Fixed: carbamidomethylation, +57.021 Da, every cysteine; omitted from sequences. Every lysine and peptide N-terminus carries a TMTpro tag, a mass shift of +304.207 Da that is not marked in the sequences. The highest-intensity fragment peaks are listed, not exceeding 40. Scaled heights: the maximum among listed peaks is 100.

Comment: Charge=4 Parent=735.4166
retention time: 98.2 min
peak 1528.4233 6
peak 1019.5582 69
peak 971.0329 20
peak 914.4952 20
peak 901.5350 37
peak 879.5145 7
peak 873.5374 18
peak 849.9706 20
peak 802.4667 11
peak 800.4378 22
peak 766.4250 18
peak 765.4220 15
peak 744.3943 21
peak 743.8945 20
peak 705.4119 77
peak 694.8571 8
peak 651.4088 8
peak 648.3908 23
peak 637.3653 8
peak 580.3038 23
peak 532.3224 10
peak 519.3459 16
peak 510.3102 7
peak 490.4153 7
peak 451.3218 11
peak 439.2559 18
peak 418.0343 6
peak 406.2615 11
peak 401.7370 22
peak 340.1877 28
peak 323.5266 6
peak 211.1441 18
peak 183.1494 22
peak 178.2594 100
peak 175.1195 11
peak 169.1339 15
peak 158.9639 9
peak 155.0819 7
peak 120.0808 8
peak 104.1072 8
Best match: TLEGPVPLEVIVIDQNDNRPIFR
Est. probability: 99%
PTMs: only the fixed ones
Elemental formula: C126[13C]7H217N33[15N]2O39
Mass error: +4.2 ppm
Share of listed intensity explained: 71%
Cleavages seen: 15 of 22
Residues the ladder does not order: V12-D14, Q15-D17, N18-R19, P20-F22
Annotation:
120.08	immonium F
155.08	internal GP
175.12	y1+
183.15	internal PL-CO
211.14	internal PL
340.19	internal PLE
401.74	y6++
406.26	b1+
439.26	internal VPLE
519.35	b2+
532.32	y4+
580.30	y9++
648.39	b3+
651.41	internal PLEVIV
705.41	b4+
743.89	y12++
744.39	y12++ 13C
800.44	y13++
802.47	b5+
849.97	y14++
873.54	a6+
901.54	b6+
914.50	y15++
971.03	y16++
1019.56	y17++

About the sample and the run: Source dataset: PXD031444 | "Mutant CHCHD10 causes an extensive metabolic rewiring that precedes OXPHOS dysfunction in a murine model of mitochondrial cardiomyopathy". The biological source of the sample is Mus musculus. Sample conditions: material: heart. The peptides result from digestion with trypsin. Acquired on Orbitrap Fusion Lumos with HCD.